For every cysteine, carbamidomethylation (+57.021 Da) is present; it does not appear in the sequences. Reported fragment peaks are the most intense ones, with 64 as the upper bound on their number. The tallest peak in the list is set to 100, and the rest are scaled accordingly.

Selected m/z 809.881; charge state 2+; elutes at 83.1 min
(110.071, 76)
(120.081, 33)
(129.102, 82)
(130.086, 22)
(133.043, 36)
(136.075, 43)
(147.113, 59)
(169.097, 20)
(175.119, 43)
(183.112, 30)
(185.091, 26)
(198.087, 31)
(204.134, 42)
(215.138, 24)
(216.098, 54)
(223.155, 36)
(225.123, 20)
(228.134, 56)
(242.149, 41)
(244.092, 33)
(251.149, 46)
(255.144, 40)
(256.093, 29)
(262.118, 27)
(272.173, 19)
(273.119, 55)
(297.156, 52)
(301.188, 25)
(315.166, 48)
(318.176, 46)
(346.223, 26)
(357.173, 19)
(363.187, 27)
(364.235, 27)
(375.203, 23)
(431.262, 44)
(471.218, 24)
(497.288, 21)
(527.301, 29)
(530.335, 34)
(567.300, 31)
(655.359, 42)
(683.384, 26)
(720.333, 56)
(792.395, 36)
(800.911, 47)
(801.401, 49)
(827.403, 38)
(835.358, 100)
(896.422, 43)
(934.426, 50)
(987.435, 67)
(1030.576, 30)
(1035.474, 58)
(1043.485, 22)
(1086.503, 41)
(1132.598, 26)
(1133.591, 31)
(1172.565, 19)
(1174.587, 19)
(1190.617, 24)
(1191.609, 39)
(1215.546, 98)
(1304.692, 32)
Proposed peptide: HILYQGDCVELQGS 99%
Chemical formula: C69H107N19O24S
Protein's organism: Mus musculus
Neutral mass: 1617.747 Da
Order taken from the database: H1-I2, G6-D7, L11-S14
Interpreted peaks:
  110.071 imm. H
  133.043 imm. C(cam)
  136.075 imm. Y
  223.155 a2+
  251.149 b2+
  273.119 y3-H2O+
  346.223 b3-H2O+
  364.235 b3+
  527.301 b4+
  655.359 b5+
  720.333 b12-NH3++
  827.403 b7+
  987.435 b8+
  1086.503 b9+
  1215.546 b10+

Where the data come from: Sample: Mus musculus. The study asks how changes in global protein synthesis rates alter protein degradation and dilution rates in mammalian cells. It combines live-cell imaging and modelling with label-free proteomics of mouse fibroblasts (NIH/3T3) and mouse embryonic stem cells (CGR8) treated with cycloheximide or DMSO vehicle. Protein cleavage by trypsin. Instrument used: Orbitrap Exploris 480. Fragmentation used: HCD.